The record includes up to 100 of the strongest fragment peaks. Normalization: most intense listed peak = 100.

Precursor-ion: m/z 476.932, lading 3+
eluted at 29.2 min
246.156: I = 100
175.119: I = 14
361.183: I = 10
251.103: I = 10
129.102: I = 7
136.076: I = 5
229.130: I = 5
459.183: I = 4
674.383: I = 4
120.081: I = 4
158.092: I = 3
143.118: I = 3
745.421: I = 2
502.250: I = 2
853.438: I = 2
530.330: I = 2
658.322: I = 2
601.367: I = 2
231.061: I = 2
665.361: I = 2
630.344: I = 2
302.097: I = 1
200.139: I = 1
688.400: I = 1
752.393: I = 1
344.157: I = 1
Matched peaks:
143.118 a2
158.092 y1-NH3
175.119 y1
530.330 y4
601.367 y5
665.361 y12++
688.400 y6
745.421 y7
Candidates, best first:
  VAKEQQGSAELLR 99%
Modified residues: none
Molecular formula: C60H105N19O21
Measured neutral mass: 1427.774 Da

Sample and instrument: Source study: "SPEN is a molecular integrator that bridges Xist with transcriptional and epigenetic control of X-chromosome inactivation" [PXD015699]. The sample comes from Mus musculus. Experimental condition: material: nuclear extract; extract: GFP-trap immunoprecipitate. Proteins were subjected to digestion with trypsin. The mass spectrometer used was Q Exactive HF-X, with HCD as the fragmentation method.